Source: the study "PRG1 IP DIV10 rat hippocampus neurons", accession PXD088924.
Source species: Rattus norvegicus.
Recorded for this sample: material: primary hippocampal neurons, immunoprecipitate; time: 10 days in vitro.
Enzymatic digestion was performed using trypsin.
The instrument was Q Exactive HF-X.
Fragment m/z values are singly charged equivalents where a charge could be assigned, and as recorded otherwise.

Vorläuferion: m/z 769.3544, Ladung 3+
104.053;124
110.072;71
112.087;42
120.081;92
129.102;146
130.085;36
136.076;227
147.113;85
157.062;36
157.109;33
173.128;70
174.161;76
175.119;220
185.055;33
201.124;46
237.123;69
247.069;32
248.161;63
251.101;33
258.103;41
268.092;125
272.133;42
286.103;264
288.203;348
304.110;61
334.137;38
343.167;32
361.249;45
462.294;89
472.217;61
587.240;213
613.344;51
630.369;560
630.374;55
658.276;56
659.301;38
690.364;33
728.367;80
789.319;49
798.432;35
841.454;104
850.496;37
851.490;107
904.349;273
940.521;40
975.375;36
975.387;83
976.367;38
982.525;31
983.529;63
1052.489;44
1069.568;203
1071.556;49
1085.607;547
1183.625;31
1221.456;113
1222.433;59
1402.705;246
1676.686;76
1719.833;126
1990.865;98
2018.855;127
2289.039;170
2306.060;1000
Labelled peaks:
m/z 175.12: y1 +R
m/z 288.20: y2 +L
m/z 630.37: y5 +GRE
m/z 1085.61: y10
m/z 1402.71: y13 +AMD
m/z 1719.83: y16 +AMD
m/z 272.13: b2 +RD
m/z 343.17: b3 +A
m/z 472.22: b4 +E
m/z 587.24: b5 +D
m/z 658.28: b6 +A
m/z 789.32: b7 +M
m/z 904.35: b8 +D
m/z 975.39: b9 +A
m/z 1221.46: b11 +MD
m/z 1676.69: b16
m/z 2018.86: b19 +GRE
m/z 157.11: y1-H2O
m/z 613.34: y5-NH3
m/z 728.37: y6-NH3
m/z 841.45: y7-NH3
m/z 940.52: y8-NH3
m/z 1183.63: y11-NH3
m/z 1990.87: a19
m/z 2306.06: prec
m/z 104.05: Imm-M
m/z 112.09: Imm-R-NH3
Top candidate: RDAEDAMDAMDGAVLDGRELR (firm)
Modified residues: none
Molecular formula: C91H152N30O36S2
Mass error: -0.6 ppm
Cleavages seen: 12 of 20
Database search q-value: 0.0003
Source protein: Serine/arginine-rich splicing factor 2 (Srsf2, Q6PDU1)
Taxon: Rattus norvegicus
Precursor neutral mass: 2305.041 Da
Residues the ladder does not order: R1-D2, M10-D11, G12-D16, G17-E19